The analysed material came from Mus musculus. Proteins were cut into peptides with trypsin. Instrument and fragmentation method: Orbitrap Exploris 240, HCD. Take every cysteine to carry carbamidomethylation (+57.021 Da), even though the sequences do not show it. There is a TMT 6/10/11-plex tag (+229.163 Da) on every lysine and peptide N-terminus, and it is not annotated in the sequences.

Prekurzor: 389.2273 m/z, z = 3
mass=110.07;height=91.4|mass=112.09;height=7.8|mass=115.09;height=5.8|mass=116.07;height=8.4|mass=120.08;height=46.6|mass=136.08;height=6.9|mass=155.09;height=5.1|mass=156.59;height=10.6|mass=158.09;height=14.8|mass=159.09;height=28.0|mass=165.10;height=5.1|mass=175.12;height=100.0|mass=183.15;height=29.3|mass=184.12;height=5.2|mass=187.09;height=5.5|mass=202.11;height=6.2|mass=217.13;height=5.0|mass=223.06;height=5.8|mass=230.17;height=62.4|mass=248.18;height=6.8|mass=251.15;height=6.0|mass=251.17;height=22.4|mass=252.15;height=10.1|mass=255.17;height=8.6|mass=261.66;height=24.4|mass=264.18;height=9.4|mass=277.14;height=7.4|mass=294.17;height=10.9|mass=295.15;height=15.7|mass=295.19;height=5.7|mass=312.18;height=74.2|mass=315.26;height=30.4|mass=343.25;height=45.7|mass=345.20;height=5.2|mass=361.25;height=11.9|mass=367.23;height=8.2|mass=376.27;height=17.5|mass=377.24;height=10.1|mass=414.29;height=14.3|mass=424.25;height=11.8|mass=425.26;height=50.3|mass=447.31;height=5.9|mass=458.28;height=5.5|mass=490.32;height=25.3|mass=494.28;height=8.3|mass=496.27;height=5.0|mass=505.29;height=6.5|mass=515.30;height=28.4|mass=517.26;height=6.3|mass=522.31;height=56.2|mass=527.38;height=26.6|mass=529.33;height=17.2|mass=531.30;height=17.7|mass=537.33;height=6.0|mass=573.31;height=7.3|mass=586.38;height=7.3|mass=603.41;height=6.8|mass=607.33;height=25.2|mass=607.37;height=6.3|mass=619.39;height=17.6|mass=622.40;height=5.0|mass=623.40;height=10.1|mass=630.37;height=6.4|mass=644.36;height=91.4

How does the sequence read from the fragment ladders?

The precursor's neutral mass is 1164.660 Da, given m/z 389.2273 and charge 3+.

y series, C-terminal residue first, counted from water plus a proton (19.018):
y1 175.12: +156.10 = R
y2 312.18: +137.06 = H
y3 425.26: +113.08 = L/I
y4 522.31: +97.05 = P
Step from the final y ion to the whole peptide (MH+): 643.36 = a gap, left open

The b-ion series, read from the N-terminus, with a start of 1.007 (one proton):
b1 343.25: +342.24 = L/I with the terminal +229.16
b2 529.33: +186.08 = W
b3 644.36: +115.03 = D

This spectrum was matched to IWDPIHR, which has a computed mass of 1164.661 Da. The ladders do not distinguish L from I.

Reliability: 99%
Annotation: 110.07 -> immonium H, 112.09 -> immonium R-NH3, 156.59 -> y_2^2+, 158.09 -> y_1-NH3, 159.09 -> immonium W, 175.12 -> y_1, 230.17 -> intact tag, 251.15 -> int. IH, 261.66 -> y_4^2+, 294.17 -> y_2-H2O, 295.15 -> y_2-NH3, 312.18 -> y_2, 315.26 -> a_1, 343.25 -> b_1, 425.26 -> y_3, 505.29 -> y_4-NH3, 522.31 -> y_4, 529.33 -> b_2, 644.36 -> b_3